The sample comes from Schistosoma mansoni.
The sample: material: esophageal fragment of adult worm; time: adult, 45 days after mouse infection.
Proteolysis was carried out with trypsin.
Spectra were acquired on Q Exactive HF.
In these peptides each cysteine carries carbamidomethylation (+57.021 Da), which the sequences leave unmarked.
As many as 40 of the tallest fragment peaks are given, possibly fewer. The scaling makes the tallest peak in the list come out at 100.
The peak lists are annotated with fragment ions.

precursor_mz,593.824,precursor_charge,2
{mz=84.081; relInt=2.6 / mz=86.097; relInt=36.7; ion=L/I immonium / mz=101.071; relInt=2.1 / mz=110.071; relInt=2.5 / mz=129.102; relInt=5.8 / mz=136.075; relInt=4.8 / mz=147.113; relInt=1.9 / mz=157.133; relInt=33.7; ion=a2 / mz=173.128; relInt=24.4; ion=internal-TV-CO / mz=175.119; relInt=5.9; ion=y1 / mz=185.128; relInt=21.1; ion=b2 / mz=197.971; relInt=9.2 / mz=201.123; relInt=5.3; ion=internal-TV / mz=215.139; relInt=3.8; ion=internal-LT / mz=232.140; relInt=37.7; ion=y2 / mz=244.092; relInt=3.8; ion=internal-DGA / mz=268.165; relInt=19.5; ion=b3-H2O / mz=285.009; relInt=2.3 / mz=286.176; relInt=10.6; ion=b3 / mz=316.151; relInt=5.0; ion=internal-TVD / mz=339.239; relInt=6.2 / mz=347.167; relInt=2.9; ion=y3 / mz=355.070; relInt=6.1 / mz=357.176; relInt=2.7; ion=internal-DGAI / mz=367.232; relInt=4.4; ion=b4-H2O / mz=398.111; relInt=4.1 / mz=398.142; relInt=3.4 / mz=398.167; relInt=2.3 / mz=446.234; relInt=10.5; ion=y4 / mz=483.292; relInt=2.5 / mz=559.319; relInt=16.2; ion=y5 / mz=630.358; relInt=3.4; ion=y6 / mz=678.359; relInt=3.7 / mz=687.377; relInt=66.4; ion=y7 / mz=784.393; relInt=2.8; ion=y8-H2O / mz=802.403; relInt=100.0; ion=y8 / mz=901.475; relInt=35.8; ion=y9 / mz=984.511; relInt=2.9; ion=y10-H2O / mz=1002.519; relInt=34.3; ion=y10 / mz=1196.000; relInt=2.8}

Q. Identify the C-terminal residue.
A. Residue: arginine (R).

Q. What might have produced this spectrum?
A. ALTVDGAIVDGR [0.99]

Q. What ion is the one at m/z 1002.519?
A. For m/z 1002.519, the assignment is y10: the last 10 residues (TVDGAIVDGR), charge 1+.